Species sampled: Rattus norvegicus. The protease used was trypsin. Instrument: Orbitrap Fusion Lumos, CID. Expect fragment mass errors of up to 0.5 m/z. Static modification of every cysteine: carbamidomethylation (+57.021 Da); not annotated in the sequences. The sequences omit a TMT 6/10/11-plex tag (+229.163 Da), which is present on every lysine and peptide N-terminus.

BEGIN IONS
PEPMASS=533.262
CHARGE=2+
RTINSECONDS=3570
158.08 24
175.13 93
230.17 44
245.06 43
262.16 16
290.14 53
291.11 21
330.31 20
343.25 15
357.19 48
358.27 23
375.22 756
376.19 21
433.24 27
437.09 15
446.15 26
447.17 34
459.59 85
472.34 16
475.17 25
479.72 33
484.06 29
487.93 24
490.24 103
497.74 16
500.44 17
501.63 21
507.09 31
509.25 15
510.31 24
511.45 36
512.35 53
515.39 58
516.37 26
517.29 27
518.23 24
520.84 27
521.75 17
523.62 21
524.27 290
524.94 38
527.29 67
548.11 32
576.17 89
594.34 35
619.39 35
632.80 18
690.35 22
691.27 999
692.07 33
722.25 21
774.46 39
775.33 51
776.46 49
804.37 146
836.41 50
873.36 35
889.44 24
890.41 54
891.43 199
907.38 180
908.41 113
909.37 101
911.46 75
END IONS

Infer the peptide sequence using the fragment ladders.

The precursor sits at m/z 533.262 with charge 2+, so the neutral mass is 1064.509 Da.

y-ion series, C-terminus onward, starting at 19.018 (water plus a proton):
y1 175.13: +156.11 = R
y2 262.16: +87.03 = S
y3 375.22: +113.06 = L/I
y4 490.24: +115.02 = D
y5 619.39: +129.15 = E
Whole peptide (MH+) minus the last y ion: 446.13 = tentatively C(+57.02) + G, after taking off the terminal +229.16, order unknown

The b ions, taken from the N-terminus, build up from a proton (1.007):
b2 447.17: +446.16 = tentatively C(+57.02) + G, after taking off the terminal +229.16, order unknown
b3 576.17: +129.00 = E
b4 691.27: +115.10 = D
b5 804.37: +113.10 = L/I
b6 891.43: +87.06 = S
End of the b ladder to MH+ - H2O: 156.08 = R

Result: <446.16>EDLSR, incomplete where a mass is shown. L stands for leucine or isoleucine, which have the same mass.

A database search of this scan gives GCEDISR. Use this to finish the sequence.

446.16 = (+229.16)-GC(+57.02) (calculated 446.215)
Peptide mass: 1064.512 Da (calculated).

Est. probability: 0.98
Fragment ions:
ion	m/z
y1-NH3	158.08
y1	175.13
y2-NH3	245.06
y2	262.16
y3-H2O	357.19
y3	375.22
y3 isotope	376.19
b2	447.17
y4	490.24
p-H2O++	524.27
b3	576.17
y5	619.39
b4	691.27
b5	804.37
b6-H2O	873.36
b6	891.43